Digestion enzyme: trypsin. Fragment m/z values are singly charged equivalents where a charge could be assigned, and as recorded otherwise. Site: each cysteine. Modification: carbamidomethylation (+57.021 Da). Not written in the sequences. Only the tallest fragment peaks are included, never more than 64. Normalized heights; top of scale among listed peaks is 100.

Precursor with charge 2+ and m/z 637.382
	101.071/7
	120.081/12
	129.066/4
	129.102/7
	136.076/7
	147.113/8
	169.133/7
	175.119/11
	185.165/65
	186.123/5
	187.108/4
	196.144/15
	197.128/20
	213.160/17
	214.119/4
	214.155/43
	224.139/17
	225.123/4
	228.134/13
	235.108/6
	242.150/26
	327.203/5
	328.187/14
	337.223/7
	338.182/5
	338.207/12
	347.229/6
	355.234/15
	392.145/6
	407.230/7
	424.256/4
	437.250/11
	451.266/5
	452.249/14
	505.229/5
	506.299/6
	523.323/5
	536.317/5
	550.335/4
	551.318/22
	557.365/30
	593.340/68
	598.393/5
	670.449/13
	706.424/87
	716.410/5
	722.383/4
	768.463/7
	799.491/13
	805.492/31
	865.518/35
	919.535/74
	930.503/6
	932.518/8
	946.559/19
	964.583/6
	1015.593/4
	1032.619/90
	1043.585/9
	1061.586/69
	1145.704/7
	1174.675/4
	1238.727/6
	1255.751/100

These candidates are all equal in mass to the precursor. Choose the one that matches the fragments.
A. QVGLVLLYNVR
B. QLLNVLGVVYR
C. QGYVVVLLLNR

B
In terms of matched b and y ions, the counts are 3 for A, 12 for B and 2 for C.

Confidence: probable, 90%
Annotation: 101.071 [a1]; 136.076 [Imm-Y]; 175.119 [y1]; 185.165 [int(VL-CO)]; 186.123 [int(NV-CO)]; 213.160 [int(VL)]; 214.119 [int(NV)]; 214.155 [a2]; 224.139 [b2-H2O]; 225.123 [b2-NH3]; 228.134 [int(LN)]; 242.150 [b2]; 327.203 [int(LNV)]; 337.223 [b3-H2O]; 338.182 [y2]; 338.207 [b3-NH3]; 355.234 [b3]; 437.250 [y3]; 451.266 [b4-H2O]; 452.249 [b4-NH3]; 536.317 [y4]; 550.335 [b5-H2O]; 551.318 [b5-NH3]; 593.340 [y5]; 706.424 [y6]; 805.492 [y7]; 919.535 [y8]; 1015.593 [y9-NH3]; 1032.619 [y9]; 1145.704 [y10]